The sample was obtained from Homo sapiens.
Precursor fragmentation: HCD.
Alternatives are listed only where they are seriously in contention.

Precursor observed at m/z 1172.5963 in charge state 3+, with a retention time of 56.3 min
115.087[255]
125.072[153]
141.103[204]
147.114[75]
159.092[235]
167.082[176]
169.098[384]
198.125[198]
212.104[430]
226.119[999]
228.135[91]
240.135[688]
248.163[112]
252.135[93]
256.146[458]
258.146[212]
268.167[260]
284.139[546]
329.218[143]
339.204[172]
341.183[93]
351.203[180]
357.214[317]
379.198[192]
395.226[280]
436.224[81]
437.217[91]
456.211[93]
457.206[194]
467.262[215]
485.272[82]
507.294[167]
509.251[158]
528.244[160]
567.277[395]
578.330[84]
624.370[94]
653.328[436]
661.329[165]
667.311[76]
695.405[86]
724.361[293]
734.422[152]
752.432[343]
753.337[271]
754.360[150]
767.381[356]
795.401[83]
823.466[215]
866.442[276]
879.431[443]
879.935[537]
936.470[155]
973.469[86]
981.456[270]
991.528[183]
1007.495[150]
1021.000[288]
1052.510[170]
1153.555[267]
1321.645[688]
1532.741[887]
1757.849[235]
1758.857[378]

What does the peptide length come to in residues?
Length: 35 residues.

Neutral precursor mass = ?
M = (m/z − 1.00728) × 3 = 3514.767 Da.

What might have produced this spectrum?
GSLVQPAVAPSSGGAPVPWPQPNPATADIWGDFTK (very strong)

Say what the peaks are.
mz,ion
226.12,internal-QP
1532.74,y14
240.14,b3-18
1321.65,y12
284.14,y5^2
879.94,y16^2 M+1
879.43,y16^2
212.10,internal-PN
567.28,y5
169.10,internal-PA
1758.86,y16 M+1
752.43,b8
357.21,b4
1021.00,y18^2
395.23,y3
866.44,y7
981.46,y8
1153.56,y10
268.17,internal-PAV
159.09,imm(W)
1757.85,y16
823.47,b9
467.26,b5-18
258.15,b3
141.10,internal-PA-28
198.13,internal-QP-28
457.21,internal-PSSGGA
339.20,b4-18
1052.51,y9
661.33,y12^2
509.25,internal-PWPQ
734.42,b8-18
329.22,a4
248.16,y2
456.21,internal-PATAD
341.18,internal-PATA
228.14,internal-VQ
437.22,internal-PQPN
485.27,b5
147.11,y1

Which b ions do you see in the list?
b3, b4, b5, b8 and b9.

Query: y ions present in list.
y1, y2, y3, y5, y7, y8, y9, y10, y12, y14, y16 and y18.

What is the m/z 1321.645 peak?
m/z 1321.645 is due to y12, that is, the last 12 residues (PATADIWGDFTK), charge 1+.

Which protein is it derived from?
Adaptin ear-binding coat-associated protein 2 (NECAP2, Q9NVZ3), residues 211 to 245.